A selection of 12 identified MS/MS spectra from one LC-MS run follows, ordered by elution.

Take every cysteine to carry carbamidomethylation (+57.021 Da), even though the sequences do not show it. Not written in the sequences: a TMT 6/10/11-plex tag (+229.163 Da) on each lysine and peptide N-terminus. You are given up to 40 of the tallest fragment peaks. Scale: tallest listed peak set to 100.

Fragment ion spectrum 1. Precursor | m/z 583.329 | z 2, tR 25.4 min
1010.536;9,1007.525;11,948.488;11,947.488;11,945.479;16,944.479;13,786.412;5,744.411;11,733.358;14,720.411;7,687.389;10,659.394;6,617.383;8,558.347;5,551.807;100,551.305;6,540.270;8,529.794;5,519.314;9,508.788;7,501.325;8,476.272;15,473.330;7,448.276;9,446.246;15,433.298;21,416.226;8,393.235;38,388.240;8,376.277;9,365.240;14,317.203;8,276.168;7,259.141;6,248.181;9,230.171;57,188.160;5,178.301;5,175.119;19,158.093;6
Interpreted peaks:
y_1: 376.277
y_2: 433.298
y_5: 720.411
b_2: 446.246
b_5: 733.358
cleaved tag: 230.171
Top candidate: TDATDGK - 0.90
Chemical formula: C43[13C]8H86N10[15N]2O18; Matched intensity: 22%
Probable co-eluting peptide: SAIGEGM[+15.9949]TR, 2+, precursor 583.81. Ions: y_1 175.119, y_2 276.168, b_2 388.240, b_3 501.325, b_4 558.347, b_5 687.389, b_6 744.411

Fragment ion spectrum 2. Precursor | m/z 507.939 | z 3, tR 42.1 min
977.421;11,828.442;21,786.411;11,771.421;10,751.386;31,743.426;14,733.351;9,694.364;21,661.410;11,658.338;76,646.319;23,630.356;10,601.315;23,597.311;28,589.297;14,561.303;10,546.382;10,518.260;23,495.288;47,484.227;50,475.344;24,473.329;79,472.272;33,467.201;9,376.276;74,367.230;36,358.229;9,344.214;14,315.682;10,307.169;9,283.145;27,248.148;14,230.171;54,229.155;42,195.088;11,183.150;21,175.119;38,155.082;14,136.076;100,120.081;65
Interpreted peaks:
y_1: 175.119
y_4: 484.227
y_5: 597.311
y_6: 694.364
y_7: 751.386
b_1: 344.214
b_2: 472.272
b_3: 601.315
b_4: 658.338
b_5: 771.421
b_6: 828.442
y_4-17: 467.201
a_5: 743.426
cleaved tag: 230.171
Top candidate: NQEGLGPIGHDR - 0.99
Chemical formula: C61[13C]4H105N20[15N]O21; Matched intensity: 37%

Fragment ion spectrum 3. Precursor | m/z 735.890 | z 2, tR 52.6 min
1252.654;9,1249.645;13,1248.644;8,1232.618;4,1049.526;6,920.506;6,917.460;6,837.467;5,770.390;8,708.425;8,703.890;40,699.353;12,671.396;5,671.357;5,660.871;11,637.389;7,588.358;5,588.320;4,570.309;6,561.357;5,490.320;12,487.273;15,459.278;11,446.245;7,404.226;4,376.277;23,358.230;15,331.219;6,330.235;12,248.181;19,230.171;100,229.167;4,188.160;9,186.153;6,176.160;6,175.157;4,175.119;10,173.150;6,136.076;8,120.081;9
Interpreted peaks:
y_1: 376.277
y_2: 490.320
y_3: 637.389
y_4: 708.425
y_5: 837.467
b_1: 358.230
b_2: 487.273
y_6-64: 920.506
b_3-64: 570.309
b_4-64: 699.353
b_5-64: 770.390
b_6-64: 917.460
a_1: 330.235
a_2: 459.278
prec-64(2+): 703.890
immonium F: 120.081
cleaved tag: 230.171
Top candidate: QEM[+15.9949]EAFNK - 0.99
Chemical formula: C58[13C]8H105N13[15N]2O20S; Matched intensity: 64%

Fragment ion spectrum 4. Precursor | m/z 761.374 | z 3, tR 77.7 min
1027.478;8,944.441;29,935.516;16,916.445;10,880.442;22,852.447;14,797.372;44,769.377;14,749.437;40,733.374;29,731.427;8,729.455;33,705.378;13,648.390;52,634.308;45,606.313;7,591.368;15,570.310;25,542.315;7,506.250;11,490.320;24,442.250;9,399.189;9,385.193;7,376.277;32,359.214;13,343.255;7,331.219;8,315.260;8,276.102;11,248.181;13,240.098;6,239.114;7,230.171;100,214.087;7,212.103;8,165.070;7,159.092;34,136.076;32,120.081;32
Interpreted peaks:
y_1: 376.277
y_2: 490.320
y_3: 591.368
y_4: 648.390
y_5: 749.437
y_6: 935.516
b_1: 359.214
b_2: 506.250
b_3: 634.308
b_4: 797.372
b_5: 944.441
y_5-18: 731.427
b_2-64: 442.250
b_3-64: 570.310
b_4-64: 733.374
b_5-64: 880.442
b_6-64: 1027.478
a_1: 331.219
a_3: 606.313
a_4: 769.377
a_5: 916.445
M[+15.9949]Q internal: 276.102
immonium F: 120.081
immonium Y: 136.076
immonium W: 159.092
cleaved tag: 230.171
Top candidate: EM[+15.9949]QYFM[+15.9949]QQWTGTNK - 0.99
Chemical formula: C95[13C]8H154N22[15N]2O30S2; Matched intensity: 82%

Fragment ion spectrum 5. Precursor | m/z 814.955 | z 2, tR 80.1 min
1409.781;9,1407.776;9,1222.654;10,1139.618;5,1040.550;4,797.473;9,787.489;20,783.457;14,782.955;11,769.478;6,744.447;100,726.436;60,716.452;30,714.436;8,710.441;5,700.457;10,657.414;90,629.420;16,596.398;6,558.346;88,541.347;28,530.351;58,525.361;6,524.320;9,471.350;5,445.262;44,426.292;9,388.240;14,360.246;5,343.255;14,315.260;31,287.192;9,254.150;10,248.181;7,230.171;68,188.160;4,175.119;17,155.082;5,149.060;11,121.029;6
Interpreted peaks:
y_1: 175.119
y_5: 541.347
y_10: 1040.550
y_11: 1139.618
b_1: 343.255
y_5-17: 524.320
y_12-64: 1222.654
b_2-64: 426.292
b_3-64: 525.361
b_4-64: 596.398
b_5-64: 710.441
a_1: 315.260
prec-64(2+): 782.955
cleaved tag: 230.171
prec-64(2+) iso1: 783.457
Top candidate: IM[+15.9949]VANANEPGVLR - 0.90
Chemical formula: C67[13C]4H122N19[15N]O21S; Matched intensity: 27%

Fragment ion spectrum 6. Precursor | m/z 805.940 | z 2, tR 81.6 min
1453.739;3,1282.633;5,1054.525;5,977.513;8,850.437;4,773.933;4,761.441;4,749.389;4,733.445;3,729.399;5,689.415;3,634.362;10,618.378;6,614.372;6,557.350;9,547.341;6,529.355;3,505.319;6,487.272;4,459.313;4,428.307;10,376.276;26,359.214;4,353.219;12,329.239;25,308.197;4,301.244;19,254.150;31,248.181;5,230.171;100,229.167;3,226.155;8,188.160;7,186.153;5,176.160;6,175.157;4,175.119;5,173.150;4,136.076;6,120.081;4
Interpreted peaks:
y_1: 376.276
y_2: 505.319
y_3: 634.362
y_4: 749.389
y_5: 850.437
y_7: 1054.525
y_9: 1282.633
b_1: 329.239
b_2: 428.307
b_3: 557.350
b_4: 614.372
b_5: 761.441
b_7: 977.513
a_1: 301.244
a_3: 529.355
a_5: 733.445
immonium F: 120.081
cleaved tag: 230.171
Top candidate: VVEGFTDEEK - 0.99
Chemical formula: C66[13C]8H117N13[15N]2O24; Matched intensity: 64%

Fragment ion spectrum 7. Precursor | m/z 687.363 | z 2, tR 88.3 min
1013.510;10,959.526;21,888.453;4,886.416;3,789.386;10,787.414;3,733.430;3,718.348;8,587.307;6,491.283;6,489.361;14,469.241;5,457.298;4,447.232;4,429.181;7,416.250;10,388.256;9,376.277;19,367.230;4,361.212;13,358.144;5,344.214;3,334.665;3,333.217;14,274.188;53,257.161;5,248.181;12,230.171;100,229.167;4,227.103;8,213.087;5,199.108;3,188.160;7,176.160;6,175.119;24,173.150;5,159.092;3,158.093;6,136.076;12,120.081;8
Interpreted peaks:
y_1: 175.119
y_2: 274.188
y_7: 787.414
y_9: 1013.510
b_1: 361.212
b_3: 587.307
b_4: 718.348
b_5: 789.386
b_6: 888.453
y_1-17: 158.093
y_2-17: 257.161
y_4-17: 469.241
a_1: 333.217
PEM internal: 358.144
PEMA internal: 429.181
cleaved tag: 230.171
Top candidate: MPEMAVPDVR - 0.99
Chemical formula: C56[13C]4H101N14[15N]O17S2; Matched intensity: 61%

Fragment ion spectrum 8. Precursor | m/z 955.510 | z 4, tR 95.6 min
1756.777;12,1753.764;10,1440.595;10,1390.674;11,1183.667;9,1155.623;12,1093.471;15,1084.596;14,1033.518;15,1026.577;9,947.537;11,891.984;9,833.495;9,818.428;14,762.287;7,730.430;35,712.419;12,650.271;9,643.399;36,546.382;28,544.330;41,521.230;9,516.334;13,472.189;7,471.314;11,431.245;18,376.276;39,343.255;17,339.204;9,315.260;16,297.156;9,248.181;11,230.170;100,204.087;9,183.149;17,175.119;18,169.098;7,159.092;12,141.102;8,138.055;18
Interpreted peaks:
y_1: 376.276
y_3: 546.382
y_6: 833.495
y_7: 947.537
y_8: 1084.596
y_9: 1183.667
b_2: 431.245
b_3: 544.330
b_4: 643.399
b_5: 730.430
b_8: 1026.577
b_9: 1155.623
b_5-18: 712.419
a_3: 516.334
PA-28 internal: 141.102
PA internal: 169.098
PAQ internal: 297.156
PLQ internal: 339.204
cleaved tag: 230.170
Top candidate: NSLVSPAQEPAPLQTAM[+15.9949]EPQTTVVHNATDGIK - 0.90
Chemical formula: C159[13C]8H274N42[15N]2O55S; Matched intensity: 62%
Probable co-eluting peptide: LQSMESQVEEWCR, 2+, precursor 955.95. Ions: y_1 175.119, b_2 471.314, y_3 521.230, y_4 650.271, b_5 818.428, b_7 1033.518, y_8 1093.471, b_10 1390.674, y_11 1440.595

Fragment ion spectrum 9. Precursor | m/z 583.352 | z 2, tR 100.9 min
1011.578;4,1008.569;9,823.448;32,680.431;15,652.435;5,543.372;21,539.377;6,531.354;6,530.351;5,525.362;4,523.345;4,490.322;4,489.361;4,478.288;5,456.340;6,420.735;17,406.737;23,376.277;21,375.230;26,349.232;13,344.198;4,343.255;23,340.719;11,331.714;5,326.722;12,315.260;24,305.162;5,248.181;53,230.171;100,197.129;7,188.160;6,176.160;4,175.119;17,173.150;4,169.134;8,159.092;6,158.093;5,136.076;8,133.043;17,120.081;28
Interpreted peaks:
y_1: 175.119
y_7: 823.448
b_1: 343.255
b_3: 539.377
y_1-17: 158.093
y_2-17: 305.162
a_1: 315.260
PVF internal: 344.198
immonium F: 120.081
cleaved tag: 230.171
Top candidate: IPVFSAFR - 0.90
Chemical formula: C54[13C]4H89N12[15N]O12; Matched intensity: 42%

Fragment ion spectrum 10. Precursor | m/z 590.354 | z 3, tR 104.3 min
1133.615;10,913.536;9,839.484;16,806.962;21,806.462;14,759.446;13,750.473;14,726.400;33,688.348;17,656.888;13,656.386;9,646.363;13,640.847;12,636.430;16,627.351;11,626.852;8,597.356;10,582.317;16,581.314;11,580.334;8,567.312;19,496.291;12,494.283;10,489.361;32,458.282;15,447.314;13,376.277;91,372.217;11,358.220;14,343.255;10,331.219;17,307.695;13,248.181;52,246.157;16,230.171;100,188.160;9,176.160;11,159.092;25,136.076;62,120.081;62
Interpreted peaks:
y_1: 376.277
y_2: 489.361
y_3: 636.430
y_4: 750.473
y_5: 913.536
y_8(2+): 656.386
b_1: 343.255
b_2: 458.282
b_3(2+): 307.695
b_4(2+): 372.217
b_7: 1133.615
b_7(2+): 567.312
b_8(2+): 640.847
b_3-17: 597.356
b_4-17: 726.400
b_5-17: 839.484
immonium F: 120.081
immonium Y: 136.076
cleaved tag: 230.171
y_8(2+) iso1: 656.888
Top candidate: LDREIYNFLK - 0.99
Chemical formula: C77[13C]8H135N17[15N]2O21; Matched intensity: 64%

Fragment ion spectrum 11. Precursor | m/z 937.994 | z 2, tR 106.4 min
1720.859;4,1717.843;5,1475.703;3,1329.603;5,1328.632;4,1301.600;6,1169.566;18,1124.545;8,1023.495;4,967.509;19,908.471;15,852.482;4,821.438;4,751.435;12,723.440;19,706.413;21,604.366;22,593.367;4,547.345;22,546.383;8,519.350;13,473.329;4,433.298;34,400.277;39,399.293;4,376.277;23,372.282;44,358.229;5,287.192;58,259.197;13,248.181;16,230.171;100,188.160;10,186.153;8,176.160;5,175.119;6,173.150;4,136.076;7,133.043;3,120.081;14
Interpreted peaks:
y_1: 376.277
y_2: 433.298
y_3: 546.383
y_4: 706.413
y_5: 821.438
y_6: 908.471
y_7: 1023.495
y_8: 1124.545
y_10: 1328.632
y_11: 1475.703
b_1: 287.192
b_2: 400.277
b_3: 547.345
b_4: 604.366
b_5: 751.435
b_6: 852.482
b_7: 967.509
b_9: 1169.566
b_10: 1329.603
a_1: 259.197
a_2: 372.282
a_3: 519.350
a_5: 723.440
a_10: 1301.600
immonium F: 120.081
immonium C(cam): 133.043
cleaved tag: 230.171
Top candidate: GIFGFTDSDCIGK - 0.99
Chemical formula: C78[13C]8H133N17[15N]2O25S; Matched intensity: 87%

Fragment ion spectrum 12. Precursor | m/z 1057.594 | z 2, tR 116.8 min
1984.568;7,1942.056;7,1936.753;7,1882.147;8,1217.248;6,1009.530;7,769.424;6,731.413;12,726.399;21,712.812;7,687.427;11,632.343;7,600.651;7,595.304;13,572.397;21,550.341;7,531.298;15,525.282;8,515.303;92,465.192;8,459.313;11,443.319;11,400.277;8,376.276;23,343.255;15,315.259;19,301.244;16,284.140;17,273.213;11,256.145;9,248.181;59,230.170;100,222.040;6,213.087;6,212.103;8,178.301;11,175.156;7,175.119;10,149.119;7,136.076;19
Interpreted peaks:
y_1: 376.276
b_1: 343.255
b_2: 400.277
b_3: 515.303
b_5: 726.399
b_7: 1009.530
y_2-64: 459.313
y_3-64: 572.397
y_4-64: 687.427
a_1: 315.259
PWLQ internal: 525.282
cleaved tag: 230.170
Top candidate: IGDPNPWLQIDLM[+15.9949]K - 0.90
Chemical formula: C91[13C]8H158N20[15N]2O26S; Matched intensity: 52%

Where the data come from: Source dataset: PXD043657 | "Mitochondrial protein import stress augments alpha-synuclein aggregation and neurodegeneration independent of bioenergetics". Organism: Mus musculus. Recorded for this sample: material: spinal cord, Triton X-100 insoluble fraction; extract: 0.5% Triton X-100 insoluble fraction. The protease used was trypsin. Acquisition instrument: Orbitrap Fusion Lumos.